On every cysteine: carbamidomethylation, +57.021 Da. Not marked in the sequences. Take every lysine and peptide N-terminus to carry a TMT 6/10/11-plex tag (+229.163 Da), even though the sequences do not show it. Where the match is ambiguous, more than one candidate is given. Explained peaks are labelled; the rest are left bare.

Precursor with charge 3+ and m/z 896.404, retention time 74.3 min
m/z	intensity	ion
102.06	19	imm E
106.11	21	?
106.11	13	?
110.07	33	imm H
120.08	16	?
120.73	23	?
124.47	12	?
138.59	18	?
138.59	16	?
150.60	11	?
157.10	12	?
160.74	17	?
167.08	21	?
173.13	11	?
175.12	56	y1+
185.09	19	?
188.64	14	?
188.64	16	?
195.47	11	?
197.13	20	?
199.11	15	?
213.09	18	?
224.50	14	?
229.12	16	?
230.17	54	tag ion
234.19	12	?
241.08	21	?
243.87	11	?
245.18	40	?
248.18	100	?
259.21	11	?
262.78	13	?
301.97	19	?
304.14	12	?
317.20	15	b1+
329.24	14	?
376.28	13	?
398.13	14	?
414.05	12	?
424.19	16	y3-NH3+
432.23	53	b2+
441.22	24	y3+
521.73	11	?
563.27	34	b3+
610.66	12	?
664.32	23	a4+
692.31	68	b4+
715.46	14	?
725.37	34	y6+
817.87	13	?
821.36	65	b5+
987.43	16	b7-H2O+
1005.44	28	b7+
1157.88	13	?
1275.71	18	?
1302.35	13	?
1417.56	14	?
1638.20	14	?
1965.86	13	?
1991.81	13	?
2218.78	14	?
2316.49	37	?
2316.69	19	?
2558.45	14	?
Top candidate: SDMEEPSLEELDDQDGNLHER - 0.90
Formula: C106[13C]4H172N29[15N]O46S; Monoisotopic mass: 2686.1867 Da; Explained intensity: 38%; Bonds covered: 9 of 20; From protein: Chromodomain-helicase-DNA-binding protein 3 (Chd3, O16102); Position in protein: 148-168; Residues whose order the peaks leave open: P6-S7, L8-D15, G16-L18, H19-E20

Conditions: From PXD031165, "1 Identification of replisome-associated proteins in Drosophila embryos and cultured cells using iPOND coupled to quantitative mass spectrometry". The sample analysed here came from Drosophila melanogaster. Conditions of this sample: material: whole embryos; time: 3-5 h after egg laying (post-MZT); extract: iPOND streptavidin pull-down of EdU-labelled nascent chromatin; multiplexed conditions: EdU pulse and thymidine chase replicates. Digestion was done with trypsin. Fragmentation = HCD.